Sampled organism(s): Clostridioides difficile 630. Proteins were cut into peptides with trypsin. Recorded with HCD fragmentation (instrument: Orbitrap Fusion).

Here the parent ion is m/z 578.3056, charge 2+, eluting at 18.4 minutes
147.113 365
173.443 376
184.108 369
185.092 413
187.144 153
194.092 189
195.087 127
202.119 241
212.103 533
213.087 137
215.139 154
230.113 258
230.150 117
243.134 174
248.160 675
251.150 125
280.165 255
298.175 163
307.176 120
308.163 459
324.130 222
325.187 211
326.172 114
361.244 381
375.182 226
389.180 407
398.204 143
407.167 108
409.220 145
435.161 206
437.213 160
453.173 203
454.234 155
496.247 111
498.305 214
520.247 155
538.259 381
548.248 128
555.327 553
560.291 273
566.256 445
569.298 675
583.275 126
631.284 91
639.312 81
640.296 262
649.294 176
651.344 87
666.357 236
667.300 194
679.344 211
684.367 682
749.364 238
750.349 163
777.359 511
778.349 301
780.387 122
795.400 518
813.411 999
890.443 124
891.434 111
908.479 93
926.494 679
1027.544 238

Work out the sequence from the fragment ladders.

Converting the precursor at m/z 578.3056 (2+) to neutral mass gives 1154.597 Da.

y-ion series, C-terminus onward, starting at 19.018 (water plus a proton):
y1 147.113: +128.095 = K
y2 248.160: +101.047 = T
y3 361.244: +113.084 = L/I
y4 498.305: +137.061 = H
y5 555.327: +57.022 = G
y6 684.367: +129.040 = E
y7 813.411: +129.044 = E
y8 926.494: +113.083 = L/I
y9 1027.544: +101.050 = T
Step from the last y ion to MH+: 128.06 = Q

Spectrum assigned to QTIEEGHLTK (calc. 1154.593 Da). The masses do not tell L from I, so that choice is not read from the ladders.

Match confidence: 99%
Annotated peaks: 147.113 y1 | 248.160 y2 | 361.244 y3 | 498.305 y4 | 555.327 y5 | 684.367 y6 | 813.411 y7 | 926.494 y8 | 1027.544 y9 | 230.113 b2 | 230.150 y2-H2O | 666.357 y6-H2O | 795.400 y7-H2O | 398.204 y7-H2O++ | 908.479 y8-H2O | 212.103 b2-H2O | 213.087 b2-NH3 | 325.187 b3-H2O | 326.172 b3-NH3 | 454.234 b4-H2O | 583.275 b5-H2O | 640.296 b6-H2O | 777.359 b7-H2O | 389.180 b7-H2O++ | 890.443 b8-H2O | 496.247 b9-H2O++ | 202.119 a2 | 569.298 precursor-H2O++ | 187.144 int TI-CO | 195.087 int GH | 215.139 int TI | 243.134 int IE | 251.150 int HL | 324.130 int EGH | 409.220 int GHLT | 437.213 int EGHL | 453.173 int EEGH